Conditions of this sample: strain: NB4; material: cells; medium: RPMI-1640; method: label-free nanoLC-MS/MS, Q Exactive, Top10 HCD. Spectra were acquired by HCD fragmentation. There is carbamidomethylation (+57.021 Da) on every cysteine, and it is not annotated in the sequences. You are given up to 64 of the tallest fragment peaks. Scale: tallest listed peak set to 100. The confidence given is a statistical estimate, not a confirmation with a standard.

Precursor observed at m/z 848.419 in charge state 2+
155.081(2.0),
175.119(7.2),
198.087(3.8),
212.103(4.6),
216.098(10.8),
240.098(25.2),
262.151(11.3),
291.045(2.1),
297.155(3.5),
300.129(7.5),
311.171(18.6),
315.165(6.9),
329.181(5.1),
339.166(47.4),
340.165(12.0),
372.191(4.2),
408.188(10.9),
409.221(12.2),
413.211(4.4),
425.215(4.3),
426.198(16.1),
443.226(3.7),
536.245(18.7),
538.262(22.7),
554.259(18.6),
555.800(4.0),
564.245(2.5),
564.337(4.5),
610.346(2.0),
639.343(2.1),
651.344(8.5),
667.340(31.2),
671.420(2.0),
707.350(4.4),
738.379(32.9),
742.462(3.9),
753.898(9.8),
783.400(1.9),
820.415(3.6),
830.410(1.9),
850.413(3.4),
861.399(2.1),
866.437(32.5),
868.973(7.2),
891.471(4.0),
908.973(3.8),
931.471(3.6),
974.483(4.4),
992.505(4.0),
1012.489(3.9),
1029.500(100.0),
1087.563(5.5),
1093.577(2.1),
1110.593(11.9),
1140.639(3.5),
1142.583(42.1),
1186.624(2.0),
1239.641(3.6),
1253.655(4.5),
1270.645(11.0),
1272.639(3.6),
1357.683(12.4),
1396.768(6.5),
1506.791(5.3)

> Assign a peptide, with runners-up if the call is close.
[Gln->pyro-Glu]-QQVSQIYQSIEFSR - 99%

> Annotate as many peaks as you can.
175.119 = y1; 198.087 = internal SQ-18; 212.103 = a2; 216.098 = internal SQ; 240.098 = b2; 262.151 = y2; 297.155 = internal QVS-18; 311.171 = a3; 315.165 = internal QVS; 329.181 = internal SQI; 339.166 = b3; 408.188 = b4-18; 409.221 = y3; 426.198 = b4; 443.226 = internal QVSQ; 536.245 = b5-18; 538.262 = y4; 554.259 = b5; 639.343 = a6; 651.344 = y5; 667.340 = b6; 738.379 = y6; 830.410 = b7; 866.437 = y7; 1029.500 = y8; 1142.583 = y9; 1270.645 = y10; 1357.683 = y11

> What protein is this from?
Eukaryotic translation initiation factor 3 subunit A (EIF3A, Q14152), residues 441 to 454.